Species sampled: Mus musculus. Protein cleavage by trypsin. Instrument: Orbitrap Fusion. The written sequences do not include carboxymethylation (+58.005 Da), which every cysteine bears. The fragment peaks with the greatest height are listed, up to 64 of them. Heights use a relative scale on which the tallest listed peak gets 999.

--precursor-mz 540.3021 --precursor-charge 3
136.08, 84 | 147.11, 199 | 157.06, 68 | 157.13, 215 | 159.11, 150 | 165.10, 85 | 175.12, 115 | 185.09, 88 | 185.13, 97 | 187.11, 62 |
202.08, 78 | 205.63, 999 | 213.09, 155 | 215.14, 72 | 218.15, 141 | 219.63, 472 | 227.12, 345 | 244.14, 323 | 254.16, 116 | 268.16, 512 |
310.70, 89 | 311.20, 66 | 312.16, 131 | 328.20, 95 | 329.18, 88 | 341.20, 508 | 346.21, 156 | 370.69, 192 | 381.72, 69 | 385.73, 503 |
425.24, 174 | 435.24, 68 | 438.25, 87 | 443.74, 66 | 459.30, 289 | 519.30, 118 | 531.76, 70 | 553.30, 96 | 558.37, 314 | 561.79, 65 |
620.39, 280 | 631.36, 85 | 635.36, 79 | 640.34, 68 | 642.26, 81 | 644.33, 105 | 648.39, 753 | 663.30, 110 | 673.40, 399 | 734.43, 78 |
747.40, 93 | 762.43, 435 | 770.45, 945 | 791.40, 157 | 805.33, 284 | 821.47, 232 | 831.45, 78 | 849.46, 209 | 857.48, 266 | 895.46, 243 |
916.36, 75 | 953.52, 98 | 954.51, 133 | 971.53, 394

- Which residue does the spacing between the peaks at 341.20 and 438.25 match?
  A difference of 97.05 is observed; it matches proline (P), residue mass 97.05.

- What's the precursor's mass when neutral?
  By the relation M = (m/z − 1.00728) × 3, M is 1617.884 Da.

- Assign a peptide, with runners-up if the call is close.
  SRPPPINSPDVLQAK (very high, 99%)

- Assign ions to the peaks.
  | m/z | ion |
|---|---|
| 770.45 | y7+ |
| 648.39 | b6+ |
| 268.16 | b5++ |
| 341.20 | b3+ |
| 385.73 | y7++ |
| 219.63 | b4++ |
| 762.43 | b7+ |
| 673.40 | y6+ |
| 971.53 | y9+ |
| 227.12 | b2-NH3+ |
| 244.14 | b2+ |
| 558.37 | y5+ |
| 459.30 | y4+ |
| 620.39 | a6+ |
| 857.48 | y8+ |
| 821.47 | a8+ |
| 849.46 | b8+ |
| 147.11 | y1+ |
| 425.24 | b8++ |
| 346.21 | y3+ |
| 213.09 | PD internal |
| 218.15 | y2+ |
| 312.16 | PDV internal |
| 519.30 | PPPIN internal |
| 953.52 | y9-H2O+ |
| 553.30 | PDVLQ internal |
| 328.20 | y6-H2O++ |
| 329.18 | y3-NH3+ |
| 185.09 | SP internal |
| 438.25 | b4+ |
| 631.36 | b6-NH3+ |
| 734.43 | a7+ |
| 202.08 | NS internal |
| 831.45 | b8-H2O+ |
| 381.72 | b7++ |

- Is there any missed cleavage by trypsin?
  Missed cleavages: none.